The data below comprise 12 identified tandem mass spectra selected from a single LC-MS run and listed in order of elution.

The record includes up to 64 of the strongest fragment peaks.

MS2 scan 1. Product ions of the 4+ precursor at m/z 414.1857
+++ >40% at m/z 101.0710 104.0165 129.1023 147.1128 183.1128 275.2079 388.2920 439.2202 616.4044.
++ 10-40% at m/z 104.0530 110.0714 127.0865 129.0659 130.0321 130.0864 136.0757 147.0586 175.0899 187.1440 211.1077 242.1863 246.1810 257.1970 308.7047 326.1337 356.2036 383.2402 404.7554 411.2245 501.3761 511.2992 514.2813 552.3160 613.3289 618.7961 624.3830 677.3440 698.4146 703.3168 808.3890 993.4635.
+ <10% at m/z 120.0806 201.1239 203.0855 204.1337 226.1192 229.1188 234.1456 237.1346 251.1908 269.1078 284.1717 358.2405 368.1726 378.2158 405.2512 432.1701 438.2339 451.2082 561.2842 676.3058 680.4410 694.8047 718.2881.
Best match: GAC[+71.0371]DDKGQMYMHVK (confidence 0.90)
Labelled peaks: 101.0710: a2; 104.0530: imm(M); 110.0714: imm(H); 129.0659: b2; 129.1023: y1-H2O; 130.0864: y1-NH3; 136.0757: imm(Y); 147.1128: y1; 246.1810: y2; 368.1726: internal MHV; 383.2402: y3; 432.1701: internal YMH; 451.2082: y11+++; 514.2813: y4; 561.2842: y9++; 618.7961: y10++; 676.3058: y11++; 677.3440: y5; 718.2881: b7; 808.3890: y6; 993.4635: y8

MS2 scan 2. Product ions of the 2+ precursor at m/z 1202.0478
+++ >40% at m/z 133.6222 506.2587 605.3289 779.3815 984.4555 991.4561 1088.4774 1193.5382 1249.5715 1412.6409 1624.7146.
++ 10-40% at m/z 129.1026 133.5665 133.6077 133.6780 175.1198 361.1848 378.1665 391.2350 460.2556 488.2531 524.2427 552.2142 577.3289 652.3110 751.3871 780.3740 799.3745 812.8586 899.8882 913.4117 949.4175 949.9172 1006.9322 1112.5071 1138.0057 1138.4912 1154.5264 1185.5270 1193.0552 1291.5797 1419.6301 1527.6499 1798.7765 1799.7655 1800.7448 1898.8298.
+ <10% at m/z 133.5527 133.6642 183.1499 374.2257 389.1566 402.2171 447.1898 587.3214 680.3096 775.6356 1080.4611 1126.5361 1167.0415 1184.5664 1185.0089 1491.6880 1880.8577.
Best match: KVYDVC[+71.0371]PDYHQANFQYGER (confidence 0.90)
Labelled peaks: 175.1198: y1; 361.1848: y3; 378.1665: internal VYD; 391.2350: b3; 488.2531: b4-H2O; 506.2587: b4; 524.2427: y4; 552.2142: internal YDVC[+71.0371]; 587.3214: b5-H2O; 605.3289: b5; 652.3110: y5; 751.3871: a6; 779.3815: b6; 799.3745: y6; 812.8586: y13++; 899.8882: y14++; 913.4117: y7; 949.4175: y15++; 949.9172: y15++ isotope; 984.4555: y8; 991.4561: b8; 1006.9322: y16++; 1088.4774: y17++; 1112.5071: y9; 1138.0057: y18++; 1154.5264: b9; 1193.0552: prec-H2O++; 1193.5382: prec-NH3++; 1249.5715: y10; 1291.5797: b10; 1412.6409: y11; 1419.6301: b11; 1527.6499: y12; 1624.7146: y13; 1798.7765: y14; 1799.7655: y14 isotope

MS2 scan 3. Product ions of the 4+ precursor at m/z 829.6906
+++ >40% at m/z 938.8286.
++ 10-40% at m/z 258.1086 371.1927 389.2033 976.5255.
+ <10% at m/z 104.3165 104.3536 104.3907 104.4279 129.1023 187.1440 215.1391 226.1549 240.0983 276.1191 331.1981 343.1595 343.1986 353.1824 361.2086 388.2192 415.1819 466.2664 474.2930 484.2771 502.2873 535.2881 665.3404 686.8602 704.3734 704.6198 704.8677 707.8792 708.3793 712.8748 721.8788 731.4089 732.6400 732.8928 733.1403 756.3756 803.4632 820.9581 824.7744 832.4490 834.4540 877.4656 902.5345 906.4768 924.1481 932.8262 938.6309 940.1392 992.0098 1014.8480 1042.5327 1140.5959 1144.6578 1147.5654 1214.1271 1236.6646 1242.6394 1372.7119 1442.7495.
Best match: SSTIIPSGTPVHRPNGQTLPKGEETPVFGPSK (confidence 0.90)
Mods: none
Elemental formula: C146H235N41O47
Labelled peaks: 129.1023: y1-H2O; 187.1440: internal TI-CO; 215.1391: internal TI; 226.1549: internal PK; 258.1086: b3-H2O; 276.1191: b3; 331.1981: y3; 343.1595: internal PSGT; 343.1986: internal QTL; 361.2086: a4; 371.1927: b4-H2O; 388.2192: y4; 389.2033: b4; 474.2930: a5; 484.2771: b5-H2O; 502.2873: b5; 535.2881: y5; 686.8602: y13++; 731.4089: y7; 824.7744: y23+++; 877.4656: y25+++; 906.4768: y26+++; 938.8286: y27+++; 976.5255: y28+++; 992.0098: y19++; 1147.5654: y11; 1236.6646: y23++; 1242.6394: b24++; 1372.7119: y13

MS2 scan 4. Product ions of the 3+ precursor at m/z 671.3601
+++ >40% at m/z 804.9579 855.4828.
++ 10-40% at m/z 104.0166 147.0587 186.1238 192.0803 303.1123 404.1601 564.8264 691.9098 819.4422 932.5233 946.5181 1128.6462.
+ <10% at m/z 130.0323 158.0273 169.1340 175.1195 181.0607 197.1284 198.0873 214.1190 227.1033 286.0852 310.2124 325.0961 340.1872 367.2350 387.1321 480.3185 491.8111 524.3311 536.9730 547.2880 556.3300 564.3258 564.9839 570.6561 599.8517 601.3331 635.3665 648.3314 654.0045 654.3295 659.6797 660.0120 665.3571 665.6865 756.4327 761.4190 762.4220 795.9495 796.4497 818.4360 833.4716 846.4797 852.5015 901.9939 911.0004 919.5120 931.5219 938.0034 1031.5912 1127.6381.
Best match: C[+71.0371]QTPELASEITVQPIRR (confidence 0.90)
Labelled peaks: 147.0587: a1; 175.1195: y1; 227.1033: internal PE; 286.0852: b2-NH3; 303.1123: b2; 340.1872: internal PEL; 387.1321: b3-NH3; 404.1601: b3; 491.8111: y8++; 524.3311: y4-NH3; 536.9730: y14+++; 556.3300: y9++; 570.6561: y15+++; 599.8517: y10++; 635.3665: y11++; 665.3571: prec-H2O+++; 665.6865: prec-NH3+++; 691.9098: y12++; 756.4327: y13++; 795.9495: y14-H2O++; 796.4497: y14-NH3++; 804.9579: y14++; 846.4797: y15-H2O++; 852.5015: y7-NH3; 855.4828: y15++; 911.0004: y16-NH3++; 919.5120: y16++
Looks chimeric with: NVPVLGITGTGGAGK, charge 2, m/z 670.88; its peaks: 214.1190: b2; 547.2880: y7; 648.3314: y8; 761.4190: y9; 818.4360: y10; 931.5219: y11; 1127.6381: y13

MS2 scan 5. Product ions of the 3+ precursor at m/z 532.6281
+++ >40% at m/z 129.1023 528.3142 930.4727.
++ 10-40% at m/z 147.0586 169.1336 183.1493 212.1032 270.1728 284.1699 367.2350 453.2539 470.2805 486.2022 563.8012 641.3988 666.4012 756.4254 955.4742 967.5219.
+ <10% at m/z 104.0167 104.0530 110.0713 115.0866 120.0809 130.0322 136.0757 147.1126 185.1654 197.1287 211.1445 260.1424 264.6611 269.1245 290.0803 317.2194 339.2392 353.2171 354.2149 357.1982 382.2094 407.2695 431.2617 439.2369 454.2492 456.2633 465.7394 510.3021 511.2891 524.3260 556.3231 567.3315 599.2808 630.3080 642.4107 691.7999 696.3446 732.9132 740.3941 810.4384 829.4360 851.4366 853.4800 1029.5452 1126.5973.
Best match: MKPIPVC[+71.0371]DIPNGLK (confidence 0.90)
Labelled peaks: 104.0530: imm(M); 129.1023: y1-H2O; 147.1126: y1; 169.1336: internal PV-CO; 183.1493: internal PI-CO; 197.1287: internal PV; 211.1445: internal PI; 212.1032: internal PN; 260.1424: b2; 264.6611: y5++; 269.1245: internal PNG; 284.1699: b5++; 290.0803: internal C[+71.0371]D; 317.2194: y3; 339.2392: internal KPI; 357.1982: b3; 382.2094: internal IPNG; 431.2617: y4; 453.2539: b4-NH3; 465.7394: y8++; 470.2805: b4; 486.2022: internal PVC[+71.0371]D; 511.2891: y5-NH3; 528.3142: y5; 563.8012: y10++; 567.3315: b5; 641.3988: y6; 666.4012: b6; 732.9132: y13++; 756.4254: y7; 930.4727: y8; 955.4742: b8; 1029.5452: y9; 1126.5973: y10

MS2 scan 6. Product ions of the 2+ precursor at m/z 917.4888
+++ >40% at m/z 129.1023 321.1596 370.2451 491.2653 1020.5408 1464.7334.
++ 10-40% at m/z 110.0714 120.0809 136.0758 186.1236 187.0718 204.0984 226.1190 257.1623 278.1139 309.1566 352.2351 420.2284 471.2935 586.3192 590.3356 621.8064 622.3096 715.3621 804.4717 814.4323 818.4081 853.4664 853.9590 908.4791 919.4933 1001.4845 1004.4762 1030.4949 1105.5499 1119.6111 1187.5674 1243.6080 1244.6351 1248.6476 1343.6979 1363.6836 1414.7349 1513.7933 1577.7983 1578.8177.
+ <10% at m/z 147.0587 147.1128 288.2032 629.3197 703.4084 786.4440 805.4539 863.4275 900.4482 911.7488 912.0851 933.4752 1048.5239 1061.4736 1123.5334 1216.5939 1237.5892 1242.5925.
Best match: AGKLTDEVTDTLVAVC[+71.0371]K (confidence 0.90)
Labelled peaks: 129.1023: y1-H2O; 147.1128: y1; 186.1236: internal GK; 257.1623: b3; 321.1596: y2; 352.2351: b4-H2O; 370.2451: b4; 420.2284: y3; 471.2935: b5; 491.2653: y4; 586.3192: b6; 590.3356: y5; 703.4084: y6; 715.3621: b7; 786.4440: y7-H2O; 804.4717: y7; 814.4323: b8; 853.4664: y15++; 908.4791: prec-H2O++; 919.4933: y8; 1020.5408: y9; 1030.4949: b10; 1119.6111: y10; 1244.6351: b12; 1248.6476: y11; 1343.6979: b13; 1363.6836: y12; 1414.7349: b14; 1464.7334: y13; 1513.7933: b15; 1577.7983: y14

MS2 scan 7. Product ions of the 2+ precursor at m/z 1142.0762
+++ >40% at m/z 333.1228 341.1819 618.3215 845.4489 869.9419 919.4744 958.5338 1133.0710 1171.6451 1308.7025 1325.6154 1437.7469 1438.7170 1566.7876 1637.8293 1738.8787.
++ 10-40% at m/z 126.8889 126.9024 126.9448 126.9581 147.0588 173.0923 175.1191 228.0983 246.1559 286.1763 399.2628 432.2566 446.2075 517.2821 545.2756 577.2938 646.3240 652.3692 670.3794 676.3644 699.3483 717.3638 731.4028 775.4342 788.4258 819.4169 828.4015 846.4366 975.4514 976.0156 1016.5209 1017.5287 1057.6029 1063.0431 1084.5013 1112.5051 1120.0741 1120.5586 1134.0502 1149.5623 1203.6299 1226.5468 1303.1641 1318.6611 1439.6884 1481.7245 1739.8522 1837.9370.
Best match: TGC[+71.0371]IVTAEEHNVLGGLGESVAR (confidence 0.90)
Labelled peaks: 175.1191: y1; 246.1559: y2; 333.1228: b3; 432.2566: y4; 446.2075: b4; 517.2821: a5; 545.2756: b5; 618.3215: y6; 646.3240: b6; 699.3483: b7-H2O; 717.3638: b7; 731.4028: y7; 788.4258: y8; 819.4169: y16++; 845.4489: y9; 869.9419: y17++; 919.4744: y18++; 958.5338: y10; 975.4514: b9; 976.0156: y19++; 1057.6029: y11; 1063.0431: y20++; 1112.5051: b10; 1133.0710: prec-H2O++; 1171.6451: y12; 1226.5468: b11; 1308.7025: y13; 1325.6154: b12; 1437.7469: y14; 1566.7876: y15; 1637.8293: y16; 1738.8787: y17; 1837.9370: y18
Looks chimeric with: TAILSTTIYDTNNVVVNTNTK, charge 2, m/z 1141.60; its peaks: 173.0923: b2; 286.1763: b3; 399.2628: b4; 577.2938: y5; 676.3644: y6; 775.4342: y7; 1203.6299: y11; 1318.6611: y12; 1481.7245: y13

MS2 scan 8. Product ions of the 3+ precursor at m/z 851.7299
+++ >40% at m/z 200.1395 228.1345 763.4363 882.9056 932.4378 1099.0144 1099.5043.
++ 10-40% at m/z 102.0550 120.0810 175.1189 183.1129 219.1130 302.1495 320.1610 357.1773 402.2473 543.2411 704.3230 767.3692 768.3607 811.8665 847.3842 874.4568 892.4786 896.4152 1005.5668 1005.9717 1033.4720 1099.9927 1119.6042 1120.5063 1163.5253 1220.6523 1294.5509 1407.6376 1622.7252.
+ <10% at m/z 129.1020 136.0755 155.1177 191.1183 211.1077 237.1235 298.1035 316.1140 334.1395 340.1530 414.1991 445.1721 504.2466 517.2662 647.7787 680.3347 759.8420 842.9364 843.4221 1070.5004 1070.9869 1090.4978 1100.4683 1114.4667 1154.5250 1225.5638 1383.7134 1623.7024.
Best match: NLEGEFVAASQIC[+71.0371]SHESYDQVR (confidence 0.90)
Labelled peaks: 102.0550: imm(E); 120.0810: imm(F); 136.0755: imm(Y); 175.1189: y1; 200.1395: a2; 211.1077: b2-NH3; 228.1345: b2; 298.1035: internal EGE-H2O; 316.1140: internal EGE; 334.1395: internal GEF; 340.1530: b3-NH3; 357.1773: b3; 402.2473: y3; 414.1991: b4; 543.2411: b5; 647.7787: y10++; 680.3347: y5; 704.3230: y11++; 759.8420: y12-NH3++; 767.3692: y6; 811.8665: y13++; 847.3842: y14++; 882.9056: y15++; 896.4152: y7; 932.4378: y16++; 1005.9717: y17++; 1033.4720: y8; 1070.5004: y18++; 1090.4978: y19-NH3++; 1099.0144: y19++; 1120.5063: y9; 1154.5250: y20-H2O++; 1163.5253: y20++; 1294.5509: y10; 1407.6376: y11; 1622.7252: y13
Looks chimeric with: FATYTNLEPGSYVLK, charge 2, m/z 851.94; its peaks: 219.1130: b2; 320.1610: b3; 763.4363: y7; 892.4786: y8; 1005.5668: y9; 1119.6042: y10; 1220.6523: y11; 1383.7134: y12

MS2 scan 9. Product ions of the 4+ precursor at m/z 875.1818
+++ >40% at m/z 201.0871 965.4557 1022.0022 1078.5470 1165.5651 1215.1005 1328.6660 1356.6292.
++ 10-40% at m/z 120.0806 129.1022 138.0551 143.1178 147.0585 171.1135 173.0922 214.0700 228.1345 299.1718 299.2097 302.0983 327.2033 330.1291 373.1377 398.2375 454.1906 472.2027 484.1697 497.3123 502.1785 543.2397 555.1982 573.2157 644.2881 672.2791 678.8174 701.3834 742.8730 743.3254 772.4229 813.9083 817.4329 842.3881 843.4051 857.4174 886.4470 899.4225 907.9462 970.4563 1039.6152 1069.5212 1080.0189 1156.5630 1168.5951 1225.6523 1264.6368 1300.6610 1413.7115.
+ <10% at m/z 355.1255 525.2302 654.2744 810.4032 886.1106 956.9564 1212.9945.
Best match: AEEGDAVAVGAVVC[+71.0371]LIDTSAAKPEGADDAPAKEEK (confidence 0.90)
Labelled peaks: 129.1022: y1-H2O; 143.1178: internal AV-CO; 171.1135: internal AV; 173.0922: a2; 201.0871: b2; 228.1345: internal AVG; 299.1718: internal AVGA; 302.0983: internal EGD; 327.2033: internal VAVG; 330.1291: b3; 373.1377: internal EGDA; 484.1697: b5-H2O; 502.1785: b5; 555.1982: b6-H2O; 573.2157: b6; 644.2881: a7; 654.2744: b7-H2O; 672.2791: b7; 678.8174: y13++; 701.3834: y6; 742.8730: y14++; 743.3254: b8; 772.4229: y7; 810.4032: y23+++; 813.9083: y16++; 842.3881: b9; 857.4174: y17++; 886.1106: y26+++; 886.4470: y26+++ isotope; 899.4225: b10; 907.9462: y18++; 956.9564: y19-NH3++; 965.4557: y19++; 970.4563: b11; 1022.0022: y20++; 1069.5212: b12; 1078.5470: y21++; 1156.5630: y22-H2O++; 1165.5651: y22++; 1168.5951: b13; 1215.1005: y23++; 1264.6368: y24++; 1328.6660: y26++; 1356.6292: y13; 1413.7115: y28++

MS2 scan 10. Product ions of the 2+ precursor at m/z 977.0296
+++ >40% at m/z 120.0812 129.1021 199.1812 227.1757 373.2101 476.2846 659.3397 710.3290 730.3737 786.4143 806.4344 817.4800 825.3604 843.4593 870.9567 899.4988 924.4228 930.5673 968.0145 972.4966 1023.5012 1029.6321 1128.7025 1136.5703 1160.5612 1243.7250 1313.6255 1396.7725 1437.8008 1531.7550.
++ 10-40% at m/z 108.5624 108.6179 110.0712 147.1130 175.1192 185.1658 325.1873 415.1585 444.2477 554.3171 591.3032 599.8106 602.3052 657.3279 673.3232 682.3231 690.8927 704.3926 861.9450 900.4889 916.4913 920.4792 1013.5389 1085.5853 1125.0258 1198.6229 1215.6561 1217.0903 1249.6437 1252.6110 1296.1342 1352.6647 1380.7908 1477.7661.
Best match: LVEC[+71.0371]GHDVVILLDSITR (confidence 0.90)
Labelled peaks: 110.0712: imm(H); 175.1192: y1; 185.1658: a2; 199.1812: internal IL-CO; 227.1757: internal IL; 476.2846: y4; 591.3032: y5; 690.8927: y12++; 704.3926: y6; 710.3290: b6; 730.3737: b13-H2O++; 806.4344: y14++; 817.4800: y7; 825.3604: b7; 861.9450: y15-H2O++; 870.9567: y15++; 920.4792: y16++; 924.4228: b8; 930.5673: y8; 968.0145: prec-H2O++; 1023.5012: b9; 1029.6321: y9; 1128.7025: y10; 1136.5703: b10; 1243.7250: y11; 1249.6437: b11; 1380.7908: y12; 1437.8008: y13; 1477.7661: b13

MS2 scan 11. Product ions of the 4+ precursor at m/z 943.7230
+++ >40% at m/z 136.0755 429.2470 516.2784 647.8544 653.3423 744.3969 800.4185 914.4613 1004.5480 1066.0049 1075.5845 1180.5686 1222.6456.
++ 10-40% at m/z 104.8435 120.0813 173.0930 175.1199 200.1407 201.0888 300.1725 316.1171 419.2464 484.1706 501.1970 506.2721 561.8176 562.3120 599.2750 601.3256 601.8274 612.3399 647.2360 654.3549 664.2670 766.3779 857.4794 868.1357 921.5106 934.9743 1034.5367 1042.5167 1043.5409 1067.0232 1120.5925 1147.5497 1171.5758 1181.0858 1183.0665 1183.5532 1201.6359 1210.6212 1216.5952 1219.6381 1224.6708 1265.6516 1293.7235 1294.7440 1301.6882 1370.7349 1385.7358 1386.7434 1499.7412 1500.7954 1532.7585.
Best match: ATPEQQKVILDAIAYPDKEEPTYEQNFFSLMR (confidence 0.90)
Mods: none
Elemental formula: C170H259N41O54S
Labelled peaks: 120.0813: imm(F); 136.0755: imm(Y); 173.0930: b2; 175.1199: y1; 419.2464: y3; 506.2721: y4; 599.2750: internal PDKEE; 612.3399: b11++; 647.8544: b12++; 653.3423: y5; 766.3779: b7-NH3; 800.4185: y6; 914.4613: y7; 1042.5167: y8; 1066.0049: y17++; 1120.5925: b20++; 1147.5497: y18++; 1171.5758: y9; 1183.0665: y19++; 1210.6212: b22-H2O++; 1219.6381: b22++; 1532.7585: y12

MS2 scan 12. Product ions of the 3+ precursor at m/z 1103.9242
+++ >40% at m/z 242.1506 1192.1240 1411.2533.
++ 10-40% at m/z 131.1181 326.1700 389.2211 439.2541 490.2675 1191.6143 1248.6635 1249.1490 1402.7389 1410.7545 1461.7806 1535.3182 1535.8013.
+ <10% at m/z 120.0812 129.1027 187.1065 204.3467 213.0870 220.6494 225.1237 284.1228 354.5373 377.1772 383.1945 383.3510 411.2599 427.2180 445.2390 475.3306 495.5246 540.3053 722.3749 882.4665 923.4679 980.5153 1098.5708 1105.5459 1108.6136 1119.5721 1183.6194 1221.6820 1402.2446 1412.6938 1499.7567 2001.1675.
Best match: IQFTPDLLPADVVGTMIYNIKENDFSIKK (confidence 0.90)
Mods: none
Elemental formula: C152H241N35O45S
Labelled peaks: 120.0812: imm(F); 129.1027: y1-H2O; 225.1237: b2-NH3; 242.1506: b2; 383.1945: internal PADV; 389.2211: b3; 427.2180: internal TPDL; 439.2541: internal PDLL; 475.3306: y4; 490.2675: b4; 980.5153: y8; 1098.5708: y19-H2O++; 1108.6136: y9; 1191.6143: y21++; 1221.6820: y10; 1402.2446: y25-NH3++; 1402.7389: y25-NH3++ isotope; 1410.7545: y25++

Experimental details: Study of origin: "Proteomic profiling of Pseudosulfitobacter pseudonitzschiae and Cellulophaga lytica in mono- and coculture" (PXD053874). Species listed for the study: Cellulophaga lytica and Pseudosulfitobacter pseudonitzschiae. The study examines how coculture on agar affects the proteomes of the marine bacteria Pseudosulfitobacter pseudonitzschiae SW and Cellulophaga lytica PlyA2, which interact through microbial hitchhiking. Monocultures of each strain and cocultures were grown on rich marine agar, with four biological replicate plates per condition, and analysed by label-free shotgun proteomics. Sample conditions: material: cells from agar colonies; medium: RMAR agar (1.2% agar). The peptides result from digestion with trypsin. The spectra come from Orbitrap Exploris 480, and fragmentation was by HCD.